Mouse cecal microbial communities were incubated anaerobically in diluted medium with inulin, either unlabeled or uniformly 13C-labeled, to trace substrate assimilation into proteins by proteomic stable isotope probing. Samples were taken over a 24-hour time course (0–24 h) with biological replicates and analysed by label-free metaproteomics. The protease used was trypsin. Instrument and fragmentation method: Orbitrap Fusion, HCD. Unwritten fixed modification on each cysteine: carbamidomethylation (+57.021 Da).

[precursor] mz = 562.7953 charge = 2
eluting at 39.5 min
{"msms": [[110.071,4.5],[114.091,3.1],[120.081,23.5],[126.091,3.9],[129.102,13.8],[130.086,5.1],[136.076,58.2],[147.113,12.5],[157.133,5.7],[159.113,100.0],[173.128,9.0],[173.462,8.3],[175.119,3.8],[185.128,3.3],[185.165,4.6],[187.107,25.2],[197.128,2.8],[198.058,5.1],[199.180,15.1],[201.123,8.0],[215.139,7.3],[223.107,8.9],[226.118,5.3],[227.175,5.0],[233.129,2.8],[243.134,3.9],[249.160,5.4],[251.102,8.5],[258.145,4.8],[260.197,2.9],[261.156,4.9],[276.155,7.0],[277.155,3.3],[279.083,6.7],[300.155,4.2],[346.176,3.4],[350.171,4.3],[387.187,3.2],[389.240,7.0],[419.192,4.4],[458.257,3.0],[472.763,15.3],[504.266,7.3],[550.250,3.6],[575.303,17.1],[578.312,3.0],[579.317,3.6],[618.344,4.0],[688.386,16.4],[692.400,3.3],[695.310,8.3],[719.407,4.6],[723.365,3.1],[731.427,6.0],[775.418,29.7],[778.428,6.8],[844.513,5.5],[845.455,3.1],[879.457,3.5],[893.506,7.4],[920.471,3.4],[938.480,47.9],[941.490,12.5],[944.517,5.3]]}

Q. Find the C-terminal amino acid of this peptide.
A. Lysine (K)

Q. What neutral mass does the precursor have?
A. A neutral mass of 1123.576 Da follows from (m/z − 1.00728) × 2.

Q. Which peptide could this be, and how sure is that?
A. SVYSIADIEK - very high

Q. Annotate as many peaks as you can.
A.
y1-H2O 129.102
y1-NH3 130.086
immonium Y 136.076
y1 147.113
int(IA-CO) 157.133
a2 159.113
int(SI-CO) 173.128
int(IA) 185.128
b2 187.107
int(SI) 201.123
int(IE-CO) 215.139
int(YS-CO) 223.107
int(IE) 243.134
int(YS) 251.102
y2-H2O 258.145
y2 276.155
int(IAD) 300.155
b3 350.171
int(SIAD) 387.187
y3 389.240
b4-H2O 419.192
y4 504.266
y5 575.303
y6 688.386
y7 775.418
y8-H2O 920.471
y8 938.480

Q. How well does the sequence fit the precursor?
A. We calculate m/z 562.7953, so the error is -0.1 ppm.